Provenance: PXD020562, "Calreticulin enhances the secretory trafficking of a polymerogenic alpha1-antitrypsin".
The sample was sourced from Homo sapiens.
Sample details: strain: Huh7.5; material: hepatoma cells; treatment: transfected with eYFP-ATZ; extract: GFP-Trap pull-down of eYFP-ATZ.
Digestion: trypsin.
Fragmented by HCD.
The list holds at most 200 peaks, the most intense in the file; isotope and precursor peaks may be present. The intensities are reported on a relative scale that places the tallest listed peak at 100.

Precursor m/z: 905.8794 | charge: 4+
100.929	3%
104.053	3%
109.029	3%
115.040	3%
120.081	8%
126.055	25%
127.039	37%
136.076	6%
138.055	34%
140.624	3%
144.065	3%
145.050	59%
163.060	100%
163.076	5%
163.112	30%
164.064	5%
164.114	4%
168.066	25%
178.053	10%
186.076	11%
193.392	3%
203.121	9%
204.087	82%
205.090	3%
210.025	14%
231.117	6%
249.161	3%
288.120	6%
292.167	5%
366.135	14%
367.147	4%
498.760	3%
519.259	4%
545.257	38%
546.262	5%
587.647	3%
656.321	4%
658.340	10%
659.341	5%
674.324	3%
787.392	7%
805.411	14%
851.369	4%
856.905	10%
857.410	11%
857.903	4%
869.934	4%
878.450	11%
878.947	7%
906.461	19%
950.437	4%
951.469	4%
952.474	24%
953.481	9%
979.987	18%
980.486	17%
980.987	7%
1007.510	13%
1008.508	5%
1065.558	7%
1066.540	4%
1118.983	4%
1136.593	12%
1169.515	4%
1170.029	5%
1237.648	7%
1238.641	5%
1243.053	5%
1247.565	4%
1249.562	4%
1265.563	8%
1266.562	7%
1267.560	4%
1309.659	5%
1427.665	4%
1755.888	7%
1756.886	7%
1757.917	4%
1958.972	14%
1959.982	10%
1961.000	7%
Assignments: 204.09 -> ox HexNAc, 545.26 -> y5, 138.06 -> ox HexNAc fragment, 168.07 -> ox HexNAc-2H2O, 952.47 -> y8, 979.99 -> Y1++, 980.49 -> Y1++ iso1, 805.41 -> y7, 366.14 -> ox HexHexNAc, 1958.97 -> Y1, 1136.59 -> y10, 186.08 -> ox HexNAc-H2O, 878.45 -> Y0++, 658.34 -> y6, 1959.98 -> Y1 iso1, 953.48 -> y8 iso1, 120.08 -> imm. F, 1065.56 -> y9, 1237.65 -> y11, 878.95 -> Y0++ iso1, 1755.89 -> Y0, 1756.89 -> Y0 iso1, 787.39 -> b8-NH3, 1961.00 -> Y1 iso2, 980.99 -> Y1++ iso2, 136.08 -> imm. Y, 546.26 -> y5 iso1, 659.34 -> y6 iso1, 519.26 -> b5, 144.07 -> ox HexNAc fragment, 249.16 -> a2, 674.32 -> b7-NH3, 205.09 -> ox HexNAc iso1
Leading candidate: YLGNATAIFFLPDEGK with an N-glycan of about 1865 Da, composition not settled
Estimated confidence: 0.90
Other candidates: n/a
Measured neutral mass: 3619.488 Da